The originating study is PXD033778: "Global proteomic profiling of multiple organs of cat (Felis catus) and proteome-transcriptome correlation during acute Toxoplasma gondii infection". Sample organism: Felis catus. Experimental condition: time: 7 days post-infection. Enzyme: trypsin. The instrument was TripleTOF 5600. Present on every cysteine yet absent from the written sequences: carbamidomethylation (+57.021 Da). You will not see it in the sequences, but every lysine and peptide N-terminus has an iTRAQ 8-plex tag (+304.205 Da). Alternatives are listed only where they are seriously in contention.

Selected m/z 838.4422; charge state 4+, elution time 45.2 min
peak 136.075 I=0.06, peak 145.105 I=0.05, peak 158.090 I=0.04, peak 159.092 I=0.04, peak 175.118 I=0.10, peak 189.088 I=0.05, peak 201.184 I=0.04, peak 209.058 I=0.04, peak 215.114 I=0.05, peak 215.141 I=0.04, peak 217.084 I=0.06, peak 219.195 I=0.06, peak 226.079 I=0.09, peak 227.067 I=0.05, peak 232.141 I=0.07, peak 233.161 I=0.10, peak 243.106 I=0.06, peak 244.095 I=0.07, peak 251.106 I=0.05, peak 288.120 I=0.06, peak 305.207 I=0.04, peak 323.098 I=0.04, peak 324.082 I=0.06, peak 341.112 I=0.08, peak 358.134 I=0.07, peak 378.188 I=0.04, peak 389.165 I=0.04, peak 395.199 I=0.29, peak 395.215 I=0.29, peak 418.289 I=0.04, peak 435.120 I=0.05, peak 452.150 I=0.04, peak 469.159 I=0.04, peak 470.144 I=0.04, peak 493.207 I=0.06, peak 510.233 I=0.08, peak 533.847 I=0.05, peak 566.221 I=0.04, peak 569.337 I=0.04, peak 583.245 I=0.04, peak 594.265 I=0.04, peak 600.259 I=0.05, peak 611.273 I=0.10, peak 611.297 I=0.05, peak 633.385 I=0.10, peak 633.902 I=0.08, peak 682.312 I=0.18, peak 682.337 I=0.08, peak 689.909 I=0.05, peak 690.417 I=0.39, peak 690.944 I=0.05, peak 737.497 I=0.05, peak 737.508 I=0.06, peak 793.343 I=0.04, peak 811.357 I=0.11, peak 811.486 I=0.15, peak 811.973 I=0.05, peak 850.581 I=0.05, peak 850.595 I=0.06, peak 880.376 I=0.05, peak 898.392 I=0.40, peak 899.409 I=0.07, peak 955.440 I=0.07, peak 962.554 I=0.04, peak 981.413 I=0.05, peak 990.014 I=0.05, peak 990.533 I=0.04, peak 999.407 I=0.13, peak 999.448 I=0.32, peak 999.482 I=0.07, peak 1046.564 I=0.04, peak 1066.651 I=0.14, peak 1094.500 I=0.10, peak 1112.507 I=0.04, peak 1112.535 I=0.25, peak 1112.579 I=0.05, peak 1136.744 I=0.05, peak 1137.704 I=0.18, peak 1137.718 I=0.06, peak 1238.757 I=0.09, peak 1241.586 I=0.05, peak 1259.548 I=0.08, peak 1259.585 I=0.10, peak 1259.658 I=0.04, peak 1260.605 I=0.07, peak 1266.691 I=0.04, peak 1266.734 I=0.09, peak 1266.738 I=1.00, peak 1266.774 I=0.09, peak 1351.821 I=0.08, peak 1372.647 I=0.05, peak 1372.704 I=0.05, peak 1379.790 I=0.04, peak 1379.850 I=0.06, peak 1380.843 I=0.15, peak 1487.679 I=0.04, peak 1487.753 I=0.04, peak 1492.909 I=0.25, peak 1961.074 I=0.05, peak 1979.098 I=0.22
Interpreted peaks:
175.118,y1
232.141,y2
395.199,y3
510.233,y4
611.273,y5
682.312,y6
811.357,y7
898.392,y8
999.448,y9
1112.535,y10
1259.585,y11
1487.679,y13
737.508,b1
850.595,b2
1066.651,b4
533.847,b4^2
1137.704,b5
1266.738,b6
1379.850,b7
690.417,b7^2
1492.909,b8
811.486,b9^2
1979.098,b12
158.090,y1-NH3
215.114,y2-NH3
493.207,y4-NH3
793.343,y7-H2O
880.376,y8-H2O
981.413,y9-H2O
1094.500,y10-H2O
1241.586,y11-H2O
1961.074,b12-H2O
1238.757,a6
189.088,TS internal
215.141,LT internal
243.106,NQ internal
288.120,SEA internal
358.134,NQD internal
389.165,TSEA internal
136.075,Imm-Y
Interpretation: KLSEAEILENQDLFLTSEATDYGR, confident, 99%
PTMs: only the fixed ones | Elemental formula: C133[13C]14H236N36[15N]2O50 | Explained intensity: 60% | Protein: EF-hand domain-containing protein (RCN2, A0ABI7YAS5) | Order not shown by the fragments: S3-E4, N10-Q11